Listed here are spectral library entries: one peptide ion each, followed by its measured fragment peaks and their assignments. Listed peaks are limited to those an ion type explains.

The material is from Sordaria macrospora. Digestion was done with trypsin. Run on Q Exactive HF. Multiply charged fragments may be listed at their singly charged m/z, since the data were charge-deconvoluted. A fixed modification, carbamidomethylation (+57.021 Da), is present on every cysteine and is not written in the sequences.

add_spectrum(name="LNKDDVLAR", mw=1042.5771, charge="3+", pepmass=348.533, data={84.082: (2062, "imm K-NH3"), 86.097: (10000, "imm L/I"), 88.040: (446, "imm D"), 158.093: (758, "y1-NH3"), 175.120: (4045, "y1"), 229.130: (818, "y2-NH3"), 246.157: (4072, "y2"), 342.213: (355, "y3-NH3"), 359.241: (5840, "y3"), 458.309: (1492, "y4"), 473.202: (703, "internal NKDD"), 573.339: (1249, "y5"), 586.285: (1327, "b5"), 688.364: (2502, "y6"), 799.435: (397, "y7-NH3"), 816.459: (967, "y7"), 913.478: (706, "y8-NH3"), 930.503: (682, "y8")})
Probability correct: 0.99